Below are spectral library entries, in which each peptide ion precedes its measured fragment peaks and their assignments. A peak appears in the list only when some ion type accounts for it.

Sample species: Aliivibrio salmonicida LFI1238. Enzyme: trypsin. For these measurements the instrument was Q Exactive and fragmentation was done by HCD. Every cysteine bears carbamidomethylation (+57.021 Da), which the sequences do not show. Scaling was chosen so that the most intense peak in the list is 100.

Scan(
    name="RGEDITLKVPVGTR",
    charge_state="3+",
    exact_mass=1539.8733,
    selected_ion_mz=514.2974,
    peaks={169.133: (17, "int(VP-CO)"), 175.119: (32, "y1+"), 197.128: (11, "int(VP)"), 242.186: (8, "int(LK)"), 265.158: (22, "y5++"), 333.187: (8, "y3+"), 432.256: (9, "y4+"), 458.199: (23, "b4+"), 497.788: (11, "b9-H2O++"), 506.793: (20, "b9++"), 529.309: (100, "y5+"), 571.283: (8, "b5+"), 628.377: (20, "y6+"), 654.320: (8, "b6-H2O+"), 672.330: (18, "b6+"), 756.472: (9, "y7+"), 757.418: (15, "a7+"), 785.414: (29, "b7+"), 913.510: (12, "b8+")}
)
ID confidence: 99%

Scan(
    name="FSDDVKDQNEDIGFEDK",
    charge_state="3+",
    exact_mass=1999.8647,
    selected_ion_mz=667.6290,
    peaks={147.113: (46, "y1+"), 207.113: (100, "a2+"), 235.108: (40, "b2+"), 244.129: (29, "y2-H2O+"), 262.139: (54, "y2+"), 318.093: (44, "int(SDD)"), 373.171: (45, "y3-H2O+"), 391.181: (23, "y3+"), 538.251: (17, "y4+"), 595.272: (87, "y5+"), 708.356: (43, "y6+"), 719.327: (24, "y12++"), 823.381: (35, "y7+"), 927.407: (25, "y16++"), 1309.554: (32, "y11+")}
)
ID confidence: 99%

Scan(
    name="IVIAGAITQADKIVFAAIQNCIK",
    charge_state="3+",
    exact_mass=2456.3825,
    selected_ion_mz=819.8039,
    peaks={185.128: (15, "int(IA)"), 185.165: (100, "a2+"), 187.144: (19, "int(IT-CO)"), 197.128: (13, "int(IT-H2O)"), 213.160: (95, "b2+"), 215.139: (21, "int(IT)"), 230.113: (10, "int(TQ)"), 242.150: (25, "int(IQ)"), 284.197: (11, "int(VIA)"), 313.187: (24, "int(AIQ)"), 326.244: (25, "b3+"), 420.227: (17, "y3+"), 525.340: (18, "b6+"), 534.271: (24, "y4+"), 645.299: (13, "y5-NH3+"), 662.329: (28, "y5+"), 775.413: (29, "y6+"), 846.451: (31, "y7+"), 917.488: (26, "y8+"), 1031.063: (11, "y19++"), 1064.555: (41, "y9+"), 1123.125: (14, "y21++"), 1163.625: (25, "y10+"), 1181.692: (13, "b12+"), 1294.775: (10, "b13+")}
)
ID confidence: 99%

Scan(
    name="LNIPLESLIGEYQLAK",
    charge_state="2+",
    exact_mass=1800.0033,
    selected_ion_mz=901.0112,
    peaks={129.102: (8, "y1-H2O+"), 136.076: (7, "Y immonium"), 147.113: (8, "y1+"), 183.149: (24, "int(IP-CO)"), 200.139: (10, "a2+"), 201.123: (4, "y2-NH3+"), 211.108: (14, "b2-NH3+"), 211.144: (23, "int(IP)"), 218.150: (6, "y2+"), 228.134: (100, "b2+"), 243.134: (5, "int(LE)"), 292.129: (6, "int(YQ)"), 331.234: (6, "y3+"), 340.187: (17, "int(PLE)"), 341.218: (6, "b3+"), 427.219: (8, "int(PLES)"), 459.292: (4, "y4+"), 540.303: (7, "int(PLESL)"), 622.356: (8, "y5+"), 653.386: (5, "int(PLESLI)"), 730.903: (5, "y13++"), 808.419: (24, "y7+"), 921.504: (18, "y8+"), 1034.591: (5, "y9+"), 1121.622: (12, "y10+"), 1250.663: (10, "y11+"), 1460.800: (19, "y13+")}
)
ID confidence: 99%

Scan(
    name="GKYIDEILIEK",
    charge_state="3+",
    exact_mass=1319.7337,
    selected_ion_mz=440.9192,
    peaks={102.055: (21, "E immonium"), 129.102: (100, "y1-H2O+"), 130.086: (40, "y1-NH3+"), 136.076: (89, "Y immonium"), 147.113: (67, "y1+"), 186.124: (16, "b2+"), 199.180: (35, "int(IL-CO)"), 215.139: (10, "int(EI-CO)"), 227.175: (21, "int(IL)"), 243.134: (11, "int(EI)"), 245.077: (11, "int(DE)"), 258.145: (44, "y2-H2O+"), 276.155: (41, "y2+"), 349.187: (10, "b3+"), 389.239: (32, "y3+"), 462.270: (10, "b4+"), 502.323: (46, "y4+"), 577.297: (6, "b5+"), 615.408: (7, "y5+"), 706.339: (13, "b6+")}
)
ID confidence: 99%